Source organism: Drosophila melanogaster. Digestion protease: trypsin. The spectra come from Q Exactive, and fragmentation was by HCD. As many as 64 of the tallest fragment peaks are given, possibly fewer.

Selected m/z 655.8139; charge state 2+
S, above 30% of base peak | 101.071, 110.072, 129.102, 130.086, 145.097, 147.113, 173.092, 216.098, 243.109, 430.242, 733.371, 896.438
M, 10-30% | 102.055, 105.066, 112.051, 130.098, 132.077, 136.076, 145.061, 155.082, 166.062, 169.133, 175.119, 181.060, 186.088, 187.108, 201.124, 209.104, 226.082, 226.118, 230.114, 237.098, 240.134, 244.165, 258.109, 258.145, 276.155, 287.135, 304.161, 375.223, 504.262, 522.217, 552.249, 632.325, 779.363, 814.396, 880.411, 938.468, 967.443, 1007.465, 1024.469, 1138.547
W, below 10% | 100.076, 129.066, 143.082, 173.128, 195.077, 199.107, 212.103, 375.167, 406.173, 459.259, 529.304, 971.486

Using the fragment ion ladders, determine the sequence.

A precursor at m/z 655.8139 with charge 2+ means a neutral mass of 1309.613 Da.

Series: y; read from: C-terminus; start: water plus a proton (19.018):
y1 147.113: +128.095 = K
y2 276.155: +129.042 = E
y3 375.223: +99.068 = V
y4 504.262: +129.039 = E
y5 632.325: +128.063 = Q
y6 733.371: +101.046 = T
y7 896.438: +163.067 = Y
y9 1138.547: +242.109 = a gap that fits E + L/I, or N + Q (order open)
From the final y ion to the whole peptide (MH+): 172.07 = a gap that fits A + T (order open)

b ladder (N-terminus first), start = proton (1.007):
b2 173.092: +172.085 = a gap that fits A + T (order open)
b3 287.135: +114.043 = N

b 287.135 plus y 896.438 differs from the neutral mass plus two protons by 128.05 = Q

The steps fix [gap 172.085]NQYTQEVEK, where a mass stands for residues that they leave open.

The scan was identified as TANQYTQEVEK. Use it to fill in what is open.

TA weighs 172.085, for the gap of 172.085.
Calculated mass 1309.615 Da; observed 1309.613 Da.

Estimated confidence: 99%
Matched peaks: {"147.113": "y_1", "276.155": "y_2", "375.223": "y_3", "504.262": "y_4", "632.325": "y_5", "733.371": "y_6", "896.438": "y_7", "1138.547": "y_9", "173.092": "b_2", "287.135": "b_3", "129.102": "y_1-H2O", "130.086": "y_1-NH3", "258.145": "y_2-H2O", "1007.465": "y_8-NH3", "155.082": "b_2-H2O", "145.097": "a_2", "406.173": "int. NQY", "522.217": "int. YTQE", "101.071": "immonium Q", "102.055": "immonium E", "136.076": "immonium Y"}